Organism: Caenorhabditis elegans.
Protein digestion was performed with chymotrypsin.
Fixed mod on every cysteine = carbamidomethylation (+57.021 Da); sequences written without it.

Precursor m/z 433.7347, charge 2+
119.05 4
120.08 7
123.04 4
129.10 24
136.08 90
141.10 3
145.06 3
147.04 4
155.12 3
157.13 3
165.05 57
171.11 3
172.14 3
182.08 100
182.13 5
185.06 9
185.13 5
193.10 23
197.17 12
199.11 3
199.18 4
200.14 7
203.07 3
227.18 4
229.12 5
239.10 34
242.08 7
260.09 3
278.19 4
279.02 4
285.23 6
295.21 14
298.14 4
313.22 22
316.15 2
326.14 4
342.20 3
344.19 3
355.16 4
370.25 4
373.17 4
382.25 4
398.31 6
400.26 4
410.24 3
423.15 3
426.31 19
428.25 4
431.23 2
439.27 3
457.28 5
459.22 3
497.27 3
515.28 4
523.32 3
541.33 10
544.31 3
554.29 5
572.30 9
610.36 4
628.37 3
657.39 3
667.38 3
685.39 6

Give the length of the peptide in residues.
8 residues.

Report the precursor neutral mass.
865.455 Da, from (m/z − 1.00728) × 2.

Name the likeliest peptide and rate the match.
  KAILDSGY	99%

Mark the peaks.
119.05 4 ?
120.08 7 ?
123.04 4 ?
129.10 24 ?
136.08 90 Imm-Y
141.10 3 ?
145.06 3 internal SG
147.04 4 ?
155.12 3 ?
157.13 3 internal AI-28
165.05 57 ?
171.11 3 ?
172.14 3 a2
182.08 100 y1
182.13 5 b2-18
185.06 9 internal DS-18
185.13 5 internal AI
193.10 23 ?
197.17 12 ?
199.11 3 ?
199.18 4 internal IL-28
200.14 7 b2
203.07 3 internal DS
227.18 4 internal IL
229.12 5 internal LD
239.10 34 y2
242.08 7 internal DSG-18
260.09 3 internal DSG
278.19 4 ?
279.02 4 ?
285.23 6 a3
295.21 14 b3-18
298.14 4 internal LDS-18
313.22 22 b3
316.15 2 internal LDS
326.14 4 y3
342.20 3 internal ILD
344.19 3 ?
355.16 4 ?
370.25 4 ?
373.17 4 internal LDSG
382.25 4 ?
398.31 6 a4
400.26 4 ?
410.24 3 ?
423.15 3 y4-18
426.31 19 b4
428.25 4 ?
431.23 2 ?
439.27 3 ?
457.28 5 ?
459.22 3 ?
497.27 3 ?
515.28 4 ?
523.32 3 b5-18
541.33 10 b5
544.31 3 ?
554.29 5 ?
572.30 9 ?
610.36 4 b6-18
628.37 3 b6
657.39 3 a7
667.38 3 b7-18
685.39 6 b7

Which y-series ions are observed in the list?
y1, y2 and y3.